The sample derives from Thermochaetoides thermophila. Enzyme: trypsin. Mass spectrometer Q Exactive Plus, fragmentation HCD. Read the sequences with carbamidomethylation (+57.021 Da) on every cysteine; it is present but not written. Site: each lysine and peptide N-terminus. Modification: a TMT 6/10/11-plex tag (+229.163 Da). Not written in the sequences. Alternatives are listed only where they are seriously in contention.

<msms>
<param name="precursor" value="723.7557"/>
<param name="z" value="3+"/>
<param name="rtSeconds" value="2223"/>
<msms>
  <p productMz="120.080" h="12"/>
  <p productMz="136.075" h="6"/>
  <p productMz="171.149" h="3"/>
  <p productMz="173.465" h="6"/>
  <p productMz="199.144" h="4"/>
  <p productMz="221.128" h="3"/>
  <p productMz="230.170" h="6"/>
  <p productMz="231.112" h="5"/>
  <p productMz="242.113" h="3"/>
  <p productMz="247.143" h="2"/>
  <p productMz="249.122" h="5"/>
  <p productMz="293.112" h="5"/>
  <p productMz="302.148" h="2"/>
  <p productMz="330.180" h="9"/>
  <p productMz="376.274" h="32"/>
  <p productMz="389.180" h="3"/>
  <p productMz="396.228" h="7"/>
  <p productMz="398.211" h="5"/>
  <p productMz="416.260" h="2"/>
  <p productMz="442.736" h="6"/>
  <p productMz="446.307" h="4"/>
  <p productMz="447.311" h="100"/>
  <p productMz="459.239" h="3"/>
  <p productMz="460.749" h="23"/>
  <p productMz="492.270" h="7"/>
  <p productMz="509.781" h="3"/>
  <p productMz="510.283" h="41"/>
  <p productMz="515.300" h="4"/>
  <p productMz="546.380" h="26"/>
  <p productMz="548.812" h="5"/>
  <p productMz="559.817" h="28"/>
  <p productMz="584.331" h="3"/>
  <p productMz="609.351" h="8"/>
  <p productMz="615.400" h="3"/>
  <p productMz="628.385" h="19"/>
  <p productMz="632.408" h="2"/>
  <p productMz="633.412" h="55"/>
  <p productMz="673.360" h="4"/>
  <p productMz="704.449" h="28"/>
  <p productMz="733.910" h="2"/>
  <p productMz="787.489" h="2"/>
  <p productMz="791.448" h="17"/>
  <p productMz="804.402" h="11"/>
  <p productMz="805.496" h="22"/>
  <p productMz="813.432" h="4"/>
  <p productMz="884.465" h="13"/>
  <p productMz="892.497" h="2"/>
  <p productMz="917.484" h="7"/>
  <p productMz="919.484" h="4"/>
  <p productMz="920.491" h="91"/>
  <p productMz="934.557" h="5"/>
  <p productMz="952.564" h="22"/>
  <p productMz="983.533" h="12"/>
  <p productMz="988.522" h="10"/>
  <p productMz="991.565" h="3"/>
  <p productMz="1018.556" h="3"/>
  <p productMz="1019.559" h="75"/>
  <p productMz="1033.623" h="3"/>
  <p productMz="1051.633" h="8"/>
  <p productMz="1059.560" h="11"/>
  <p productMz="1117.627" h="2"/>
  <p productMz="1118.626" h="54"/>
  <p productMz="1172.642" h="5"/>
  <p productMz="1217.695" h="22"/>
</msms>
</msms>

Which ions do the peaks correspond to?
| m/z | ion |
|---|---|
| 376.274 | y1 +K |
| 447.311 | y2 +A |
| 546.380 | y3 +V |
| 633.412 | y4 +S |
| 704.449 | y5 +A |
| 805.496 | y6 +T |
| 952.564 | y7 +F |
| 1051.633 | y8 +V |
| 892.497 | y14++ |
| 515.300 | b3 +VGE |
| 628.385 | b4 +L |
| 791.448 | b5 +Y |
| 920.491 | b6 +E |
| 1019.559 | b7 +V |
| 1118.626 | b8 +V |
| 1217.695 | b9 +V |
| 615.400 | y4-H2O |
| 787.489 | y6-H2O |
| 934.557 | y7-H2O |
| 1033.623 | y8-H2O |
| 991.565 | a7 |
| 171.149 | internal-VV-CO |
| 199.144 | internal-VV |
| 221.128 | internal-FT-CO |
| 231.112 | internal-FT-H2O |
| 247.143 | internal-VF |
| 249.122 | internal-FT |
| 293.112 | internal-YE |
| 120.080 | immonium F |
| 136.075 | immonium Y |
| 230.170 | intact tag |

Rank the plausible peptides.
VGELYEVVVFTASVAK
Probability: 99%
Next best: none

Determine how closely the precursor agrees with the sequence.
The m/z should be 723.7572 in theory, so the error is -2.1 ppm.